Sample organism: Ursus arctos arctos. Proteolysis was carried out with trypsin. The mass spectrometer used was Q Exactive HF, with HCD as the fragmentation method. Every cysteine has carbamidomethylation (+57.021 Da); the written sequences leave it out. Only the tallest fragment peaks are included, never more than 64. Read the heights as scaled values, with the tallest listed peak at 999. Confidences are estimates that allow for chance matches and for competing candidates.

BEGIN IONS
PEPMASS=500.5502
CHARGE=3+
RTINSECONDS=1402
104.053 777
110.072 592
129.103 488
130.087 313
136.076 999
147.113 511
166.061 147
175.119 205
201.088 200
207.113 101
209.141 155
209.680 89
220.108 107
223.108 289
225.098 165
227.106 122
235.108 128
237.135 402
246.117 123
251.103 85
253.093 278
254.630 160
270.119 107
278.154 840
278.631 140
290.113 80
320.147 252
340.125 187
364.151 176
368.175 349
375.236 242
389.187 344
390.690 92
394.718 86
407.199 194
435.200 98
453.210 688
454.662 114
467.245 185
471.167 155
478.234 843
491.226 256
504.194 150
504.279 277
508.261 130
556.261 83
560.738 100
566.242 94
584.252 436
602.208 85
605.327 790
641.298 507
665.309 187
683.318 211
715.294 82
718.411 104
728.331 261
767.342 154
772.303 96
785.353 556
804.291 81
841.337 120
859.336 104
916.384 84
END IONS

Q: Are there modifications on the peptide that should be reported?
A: None.

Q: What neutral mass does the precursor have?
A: Computed: 1498.629 Da. Method: (m/z − 1.00728) × 3.

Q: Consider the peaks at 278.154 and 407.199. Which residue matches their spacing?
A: The step is 129.045; glutamate (E) has residue mass 129.043 and matches it.

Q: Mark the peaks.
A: 136.076 -> immonium Y; 478.234 -> y4; 278.154 -> y2; 104.053 -> immonium M; 453.210 -> b4; 110.072 -> immonium H; 785.353 -> y7; 147.113 -> y1; 641.298 -> y5; 129.103 -> y1-H2O; 584.252 -> b5; 389.187 -> y3-H2O; 130.087 -> y1-NH3; 223.108 -> int. SY-CO; 253.093 -> int. HD; 728.331 -> y6; 201.088 -> int. AE; 407.199 -> y3; 340.125 -> int. SHD; 364.151 -> int. YAE; 225.098 -> int. SH; 471.167 -> int. SHDM; 767.342 -> y7-H2O; 235.108 -> int. YA; 227.106 -> b4++; 841.337 -> b8-H2O; 207.113 -> int. YA-CO; 435.200 -> b4-H2O; 566.242 -> b5-H2O; 251.103 -> int. SY; 916.384 -> y8; 715.294 -> b6

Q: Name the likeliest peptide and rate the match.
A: LSHDMMGSYAEMK (confidence 99%)
Likely also present: MVHVSEPLTETVR/3 at m/z 499.93, with 175.119 -> y1; 368.175 -> b3; 375.236 -> y3; 467.245 -> b4; 504.279 -> y4; 605.327 -> y5; 683.318 -> b6; 718.411 -> y6